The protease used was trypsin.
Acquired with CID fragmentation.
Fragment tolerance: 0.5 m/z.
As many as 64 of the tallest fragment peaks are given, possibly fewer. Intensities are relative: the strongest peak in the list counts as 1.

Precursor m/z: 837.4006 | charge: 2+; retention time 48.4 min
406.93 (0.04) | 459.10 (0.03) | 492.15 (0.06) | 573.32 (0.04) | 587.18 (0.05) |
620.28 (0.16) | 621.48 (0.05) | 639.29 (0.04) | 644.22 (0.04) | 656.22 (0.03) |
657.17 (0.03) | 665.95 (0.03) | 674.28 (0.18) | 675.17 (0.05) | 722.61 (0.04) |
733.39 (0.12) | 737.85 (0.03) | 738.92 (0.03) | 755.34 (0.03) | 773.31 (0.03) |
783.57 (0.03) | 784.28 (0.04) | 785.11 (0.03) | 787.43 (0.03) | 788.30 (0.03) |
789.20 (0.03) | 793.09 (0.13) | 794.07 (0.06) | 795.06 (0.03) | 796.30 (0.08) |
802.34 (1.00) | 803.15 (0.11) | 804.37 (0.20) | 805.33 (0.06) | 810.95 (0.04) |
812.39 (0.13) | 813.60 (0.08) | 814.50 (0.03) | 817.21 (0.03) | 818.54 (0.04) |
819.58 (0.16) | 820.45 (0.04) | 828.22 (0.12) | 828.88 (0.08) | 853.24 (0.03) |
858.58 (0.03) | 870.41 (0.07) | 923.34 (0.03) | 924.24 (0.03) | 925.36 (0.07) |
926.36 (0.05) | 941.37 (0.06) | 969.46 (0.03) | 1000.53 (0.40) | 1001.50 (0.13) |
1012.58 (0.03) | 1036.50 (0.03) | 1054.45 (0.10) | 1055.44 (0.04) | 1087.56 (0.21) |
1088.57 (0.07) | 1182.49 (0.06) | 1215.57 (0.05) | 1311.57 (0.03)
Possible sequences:
1) DDLDQSPVALQESTR, probability 0.99
Modifications: none
Mass error: -2.2 ppm
Measured neutral mass: 1672.787 Da
Residues the ladder does not order: D1-D4, P7-V8, S13-R15
Peak labels: b4 (459.10) | y4 (492.15) | b5 (587.18) | y5 (620.28) | b6-H2O (656.22) | b6 (674.28) | b6 isotope (675.17) | y6 (733.39) | y7-NH3 (787.43) | y7 (804.37) | y7 isotope (805.33) | parent-H2O 2+ (828.22) | b8-NH3 (853.24) | b8 (870.41) | b9-H2O (923.34) | b9 (941.37) | y9 (1000.53) | y9 isotope (1001.50) | b10-H2O (1036.50) | b10 (1054.45) | b10 isotope (1055.44) | y10 (1087.56) | y10 isotope (1088.57) | b11 (1182.49) | y11 (1215.57) | b12 (1311.57)